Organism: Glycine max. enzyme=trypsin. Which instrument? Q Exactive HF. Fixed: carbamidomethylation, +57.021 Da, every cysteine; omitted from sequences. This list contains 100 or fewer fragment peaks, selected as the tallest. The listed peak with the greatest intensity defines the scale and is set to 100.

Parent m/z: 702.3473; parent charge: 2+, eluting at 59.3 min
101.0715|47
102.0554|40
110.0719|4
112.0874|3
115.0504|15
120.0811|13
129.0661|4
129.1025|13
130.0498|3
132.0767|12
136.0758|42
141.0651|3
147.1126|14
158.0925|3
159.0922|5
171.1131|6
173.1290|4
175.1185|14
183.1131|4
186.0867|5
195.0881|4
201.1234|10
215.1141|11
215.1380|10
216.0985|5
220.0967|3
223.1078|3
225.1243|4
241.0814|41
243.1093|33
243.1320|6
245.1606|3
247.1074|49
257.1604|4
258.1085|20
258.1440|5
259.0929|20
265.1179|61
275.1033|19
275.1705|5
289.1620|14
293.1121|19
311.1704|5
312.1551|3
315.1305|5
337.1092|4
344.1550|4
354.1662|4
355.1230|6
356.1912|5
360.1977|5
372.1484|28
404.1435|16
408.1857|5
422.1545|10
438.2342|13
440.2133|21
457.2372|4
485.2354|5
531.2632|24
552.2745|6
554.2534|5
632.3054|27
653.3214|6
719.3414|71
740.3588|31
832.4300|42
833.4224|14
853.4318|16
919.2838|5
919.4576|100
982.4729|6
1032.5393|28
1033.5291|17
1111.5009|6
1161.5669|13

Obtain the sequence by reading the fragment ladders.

The precursor is at m/z 702.3473, its charge is 2+, and its neutral mass is 1402.680 Da.

y series from the C-terminal end, starting value H2O + H+ (19.018):
y1 175.1185: +156.1007 = R
y ion 289.1620: +114.0435 = a gap consistent with N, or G + G
y ion 360.1977: +71.0357 = A
y ion 531.2632: +171.0655 = perhaps G + N (order unknown)
y ion 632.3054: +101.0422 = T
y ion 719.3414: +87.0360 = S
y ion 832.4300: +113.0886 = L/I
y ion 919.4576: +87.0276 = S
y ion 1032.5393: +113.0817 = L/I
The whole peptide (MH+) lies 371.15 above the last y ion, matching a gap of unknown composition

b series, N-terminal residue first, counted from a proton (1.007):
b ion 115.0504: +114.0431 = a gap consistent with N, or G + G
b ion 243.1093: +128.0589 = Q
b ion 372.1484: +129.0391 = E
b ion 485.2354: +113.0870 = L/I

These steps get as far as [114.0431]QELSLST[171.0655]A[114.0435]R, leaving the gaps open. L is written for L/I.

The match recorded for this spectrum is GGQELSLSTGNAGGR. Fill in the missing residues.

- GG: calculated 114.043, observed 114.0431
- GN: calculated 171.064, observed 171.0655
- GG: calculated 114.043, observed 114.0435
The whole peptide comes to 1402.680 Da, against 1402.680 measured.

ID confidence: 99%
What each peak is:
mz,ion
919.4576,y10
719.3414,y8
101.0715,immonium Q
832.4300,y9
102.0554,immonium E
243.1093,b3
1032.5393,y11
372.1484,b4
632.3054,y7
531.2632,y6
115.0504,b2
289.1620,y3
175.1185,y1
215.1141,a3
355.1230,b4-NH3
554.2534,b6-H2O
360.1977,y4
485.2354,b5
186.0867,int. AGG
315.1305,int. GQE
457.2372,a5
344.1550,a4
158.0925,y1-NH3
112.0874,immonium R-NH3
Further peaks fit a co-eluting peptide: EYEELSTNYQK, charge 2, m/z 702.32; its peaks: y1 147.1126, y2 275.1705, b2 293.1121, b3 422.1545, y3 438.2342, y4 552.2745, y5 653.3214, y6 740.3588